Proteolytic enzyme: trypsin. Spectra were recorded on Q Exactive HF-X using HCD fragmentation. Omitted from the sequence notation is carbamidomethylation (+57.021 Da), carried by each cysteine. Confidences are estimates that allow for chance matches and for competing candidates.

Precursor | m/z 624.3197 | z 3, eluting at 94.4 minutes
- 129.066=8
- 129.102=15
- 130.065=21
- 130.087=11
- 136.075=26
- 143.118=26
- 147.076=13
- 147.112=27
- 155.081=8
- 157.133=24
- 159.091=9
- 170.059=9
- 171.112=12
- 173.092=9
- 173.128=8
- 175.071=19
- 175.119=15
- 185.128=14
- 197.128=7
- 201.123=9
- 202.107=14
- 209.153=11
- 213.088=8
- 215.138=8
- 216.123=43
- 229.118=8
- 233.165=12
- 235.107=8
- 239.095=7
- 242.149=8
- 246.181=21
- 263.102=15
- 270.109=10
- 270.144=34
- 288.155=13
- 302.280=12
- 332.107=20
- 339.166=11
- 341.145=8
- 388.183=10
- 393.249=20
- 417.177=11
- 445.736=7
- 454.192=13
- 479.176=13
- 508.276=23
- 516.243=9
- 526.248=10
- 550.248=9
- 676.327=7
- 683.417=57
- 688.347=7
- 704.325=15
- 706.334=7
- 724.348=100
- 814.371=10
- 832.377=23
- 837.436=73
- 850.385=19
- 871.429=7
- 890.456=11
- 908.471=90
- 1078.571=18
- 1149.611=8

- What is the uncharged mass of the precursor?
  From (m/z − 1.00728) × 3 we get 1869.937 Da.

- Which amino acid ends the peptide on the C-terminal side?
  K, that is, lysine.

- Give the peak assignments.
  internal AG = 129.066 | y1-18 = 129.102 | y1-17 = 130.087 | internal GI-28 = 143.118 | a2 = 147.076 | y1 = 147.112 | internal AT-18 = 155.081 | internal IA-28 = 157.133 | internal GI = 171.112 | internal AT = 173.092 | internal SI-28 = 173.128 | b2 = 175.071 | internal IA = 185.128 | y3(2+) = 197.128 | internal SI = 201.123 | internal LT = 215.138 | internal FD-28 = 235.107 | internal AGI = 242.149 | y2 = 246.181 | internal FD = 263.102 | b3-18 = 270.144 | b3 = 288.155 | internal TDD = 332.107 | y3 = 393.249 | y8-18(2+) = 445.736 | internal TDDF = 479.176 | y4 = 508.276 | b5 = 550.248 | b7-18 = 704.325 | y6-18 = 706.334 | y6 = 724.348 | b9-18 = 832.377 | y7 = 837.436 | b9 = 850.385 | y8-18 = 890.456 | y8 = 908.471 | y10 = 1078.571 | y11 = 1149.611

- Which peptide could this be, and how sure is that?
    SSIFDATAGIALTDDFVK - high

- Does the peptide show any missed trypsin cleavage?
  Zero.